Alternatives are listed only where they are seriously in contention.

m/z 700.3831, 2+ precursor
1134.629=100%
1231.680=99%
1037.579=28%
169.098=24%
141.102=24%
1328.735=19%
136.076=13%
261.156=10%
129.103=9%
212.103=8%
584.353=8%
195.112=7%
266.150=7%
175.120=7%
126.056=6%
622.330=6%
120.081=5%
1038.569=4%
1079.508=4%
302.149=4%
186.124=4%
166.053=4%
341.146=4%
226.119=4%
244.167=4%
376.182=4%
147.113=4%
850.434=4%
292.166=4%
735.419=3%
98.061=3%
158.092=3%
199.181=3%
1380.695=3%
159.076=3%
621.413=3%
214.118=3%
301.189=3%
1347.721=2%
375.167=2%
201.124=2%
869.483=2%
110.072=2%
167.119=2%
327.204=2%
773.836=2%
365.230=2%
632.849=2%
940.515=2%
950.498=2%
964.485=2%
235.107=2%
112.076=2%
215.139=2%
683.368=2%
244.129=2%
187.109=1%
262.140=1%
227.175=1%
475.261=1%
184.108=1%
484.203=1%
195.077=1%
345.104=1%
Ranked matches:
1. APPPPAD(cam)LPLAQR: 0.75
Observed mass: 1398.752 Da
Peak annotations:
141.102 a2
158.092 y1-NH3
167.119 PP-CO internal
169.098 b2
175.120 y1
195.112 PP internal
266.150 b3
292.166 PPP internal
341.146 PAD(cam) internal
584.353 y5
869.483 y7
940.515 y8
1037.579 y9
1134.629 y10
1231.680 y11
1328.735 y12

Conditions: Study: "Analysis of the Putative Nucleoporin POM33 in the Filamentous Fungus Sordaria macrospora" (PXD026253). The sample was prepared from Sordaria macrospora. The sample: material: mycelium; medium: biomalt maize medium (BMM), liquid; time: 3 days growth; extract: anti-TagRFP-T pulldown, in-gel tryptic digest. Proteins were proteolysed with trypsin. MS/MS acquired on Q Exactive HF. The software merged each recognised isotope cluster into one peak at charge 1.